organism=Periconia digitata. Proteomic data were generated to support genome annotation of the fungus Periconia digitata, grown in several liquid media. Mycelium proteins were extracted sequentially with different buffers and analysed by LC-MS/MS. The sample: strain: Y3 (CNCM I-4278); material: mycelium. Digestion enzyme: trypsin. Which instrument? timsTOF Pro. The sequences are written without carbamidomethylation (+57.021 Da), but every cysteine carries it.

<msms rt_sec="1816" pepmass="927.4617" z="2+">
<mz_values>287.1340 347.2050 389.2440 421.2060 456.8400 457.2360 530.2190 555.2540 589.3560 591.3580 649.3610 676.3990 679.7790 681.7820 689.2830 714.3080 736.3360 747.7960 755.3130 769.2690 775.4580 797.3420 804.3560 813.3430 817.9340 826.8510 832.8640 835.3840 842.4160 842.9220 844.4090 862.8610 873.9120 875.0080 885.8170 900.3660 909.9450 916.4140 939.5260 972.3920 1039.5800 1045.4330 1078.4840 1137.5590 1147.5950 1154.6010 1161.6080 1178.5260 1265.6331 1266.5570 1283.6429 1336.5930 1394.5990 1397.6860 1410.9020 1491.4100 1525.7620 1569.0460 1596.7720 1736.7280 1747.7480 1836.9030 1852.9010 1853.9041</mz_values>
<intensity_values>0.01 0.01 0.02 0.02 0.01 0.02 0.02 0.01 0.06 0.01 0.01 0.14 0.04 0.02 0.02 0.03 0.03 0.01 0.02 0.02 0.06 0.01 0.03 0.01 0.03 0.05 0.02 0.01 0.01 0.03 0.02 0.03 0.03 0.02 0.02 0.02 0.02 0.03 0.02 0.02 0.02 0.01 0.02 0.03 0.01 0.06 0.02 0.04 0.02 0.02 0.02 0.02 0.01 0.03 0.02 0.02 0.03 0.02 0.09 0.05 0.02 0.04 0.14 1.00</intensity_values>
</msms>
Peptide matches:
1) GISAQDQDTYVSSIITR, very high, 99%
Modified residues: none
Chemical formula: C78H128N22O30
Calculated mass: 1852.9167 Da
Share of listed intensity explained: 25%
From protein: Mannitol-1-phosphate 5-dehydrogenase (PDIGIT_LOCUS10693, A0A9W4XR37)
Organism: Periconia digitata
Residues whose order the peaks leave open: G1-I2, D6-Q7, S13-I14, I15-R17
Marked peaks: 287.1340 (SAQ internal), 389.2440 (y3), 457.2360 (b5), 589.3560 (y5), 676.3990 (y6), 775.4580 (y7), 797.3420 (b8-H2O), 842.4160 (y15++), 916.4140 (b9), 1039.5800 (y9), 1137.5590 (y10-NH3), 1154.6010 (y10), 1178.5260 (b11), 1265.6331 (y11-NH3), 1397.6860 (y12), 1525.7620 (y13), 1596.7720 (y14)